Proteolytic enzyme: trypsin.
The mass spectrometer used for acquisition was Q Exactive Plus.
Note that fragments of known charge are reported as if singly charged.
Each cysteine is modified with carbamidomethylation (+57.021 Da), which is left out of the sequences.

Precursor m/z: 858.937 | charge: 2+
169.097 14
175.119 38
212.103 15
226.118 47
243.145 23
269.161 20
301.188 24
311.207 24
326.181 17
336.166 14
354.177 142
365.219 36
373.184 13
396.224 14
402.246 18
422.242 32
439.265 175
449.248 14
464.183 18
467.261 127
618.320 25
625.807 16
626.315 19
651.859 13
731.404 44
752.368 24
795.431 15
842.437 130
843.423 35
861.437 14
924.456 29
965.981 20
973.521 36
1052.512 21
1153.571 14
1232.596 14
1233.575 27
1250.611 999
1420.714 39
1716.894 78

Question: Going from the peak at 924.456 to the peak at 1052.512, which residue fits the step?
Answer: gap=128.056; residue=glutamine (Q); residue mass=128.059

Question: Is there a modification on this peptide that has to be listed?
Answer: No reportable modification.

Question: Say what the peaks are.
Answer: y1 = 175.12, y6 = 752.37, y8 = 924.46, y9 = 1052.51, y11 = 1250.61, y11(2+) = 625.81, y13 = 1420.71, b3 = 226.12, b5 = 354.18, b6 = 467.26, y3-NH3 = 373.18, y11-H2O = 1232.60, y11-NH3 = 1233.58, b5-H2O = 336.17, b6-H2O = 449.25, a5 = 326.18, a6 = 439.27, internal PA = 169.10, y11(2+) iso1 = 626.32

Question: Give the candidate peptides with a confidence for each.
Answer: AGPAGIPTQTAFSQNTR
Chance of being right: 99%
Other candidates: none

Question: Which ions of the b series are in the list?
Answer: b3, b5 and b6.

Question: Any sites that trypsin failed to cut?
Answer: No missed cleavages.